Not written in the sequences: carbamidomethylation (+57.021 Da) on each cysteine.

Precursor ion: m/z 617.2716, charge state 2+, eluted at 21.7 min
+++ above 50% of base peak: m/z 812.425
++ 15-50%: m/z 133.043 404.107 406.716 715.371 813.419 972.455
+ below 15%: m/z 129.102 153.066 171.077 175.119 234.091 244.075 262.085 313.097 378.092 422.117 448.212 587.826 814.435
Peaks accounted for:
- 175.119: y1+
- 448.212: y4+
- 715.371: y7+
- 812.425: y8+
- 406.716: y8++
- 972.455: y9+
- 262.085: b2+
- 422.117: b3+
- 244.075: b2-H2O+
- 404.107: b3-H2O+
- 133.043: a1+
- 234.091: a2+
Suggested sequence: CTCPPGLSGER 99%
Modified residues: only the fixed ones
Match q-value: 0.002
Protein match: Laminin subunit alpha-5 (LAMA5, A0A8C0Z4K3)
Position in protein: 2005-2015

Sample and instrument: The sample was sourced from Canis lupus familiaris. Experimental condition: strain: MDCK; material: small extracellular vesicles (100,000 g pellet) from conditioned medium; medium: culture medium without fetal bovine serum. The protein sample was treated with trypsin for digestion. Instrument of acquisition: Q Exactive.